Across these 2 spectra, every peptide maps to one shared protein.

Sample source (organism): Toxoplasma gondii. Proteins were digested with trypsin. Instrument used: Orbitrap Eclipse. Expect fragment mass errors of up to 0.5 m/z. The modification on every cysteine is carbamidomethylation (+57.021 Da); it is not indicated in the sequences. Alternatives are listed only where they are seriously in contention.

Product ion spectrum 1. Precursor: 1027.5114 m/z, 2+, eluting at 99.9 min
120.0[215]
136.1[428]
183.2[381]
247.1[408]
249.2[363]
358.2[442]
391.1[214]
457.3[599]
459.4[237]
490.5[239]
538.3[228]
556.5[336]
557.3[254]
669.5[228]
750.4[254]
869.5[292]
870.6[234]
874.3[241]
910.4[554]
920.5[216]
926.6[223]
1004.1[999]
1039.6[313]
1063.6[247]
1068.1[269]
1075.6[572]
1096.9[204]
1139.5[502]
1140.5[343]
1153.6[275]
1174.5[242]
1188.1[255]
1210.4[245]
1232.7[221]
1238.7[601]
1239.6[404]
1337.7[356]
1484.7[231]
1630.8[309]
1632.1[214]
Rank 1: FVLPIFVVTQCPDSM(+15.99)ER
Certainty: 99%
Identified fragments: b2 at 247.1, b4 at 457.3, y4 at 538.3, y11^2 at 669.5, y6 at 750.4, y7 at 910.4, y9 at 1139.5, y9+i at 1140.5, y10 at 1238.7, y10+i at 1239.6, y11 at 1337.7, y12 at 1484.7

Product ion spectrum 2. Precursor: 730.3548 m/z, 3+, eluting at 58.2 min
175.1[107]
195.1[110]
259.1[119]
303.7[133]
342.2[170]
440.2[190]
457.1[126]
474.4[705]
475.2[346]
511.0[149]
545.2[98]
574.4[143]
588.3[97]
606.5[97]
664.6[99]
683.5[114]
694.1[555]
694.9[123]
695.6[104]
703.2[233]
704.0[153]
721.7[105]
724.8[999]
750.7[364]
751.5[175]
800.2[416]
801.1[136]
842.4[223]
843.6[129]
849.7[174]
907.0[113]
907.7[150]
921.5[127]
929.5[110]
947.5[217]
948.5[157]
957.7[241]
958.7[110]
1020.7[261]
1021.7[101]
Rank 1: QM(+15.99)TDVVLPNIDPEDSTSRR
Certainty: 99%
Identified fragments: y1 at 175.1, b2-NH3 at 259.1, y5^2 at 303.7, y8^2 at 474.4, y10^2 or y5-H2O at 588.3, y5 at 606.5, y12^2 at 694.1, y13^2 at 750.7, y14^2 at 800.2, y15^2 at 849.7, y16^2 at 907.0, y8 at 947.5, y8+i at 948.5, y17^2 at 957.7

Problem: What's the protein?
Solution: Transmembrane protein (TGME49_212300, S8G5E3).

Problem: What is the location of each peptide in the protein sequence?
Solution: FVLPIFVVTQCPDSMER (325-341), QMTDVVLPNIDPEDSTSRR (644-662).

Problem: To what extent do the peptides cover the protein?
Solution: They cover 36 of 683 residues (5%).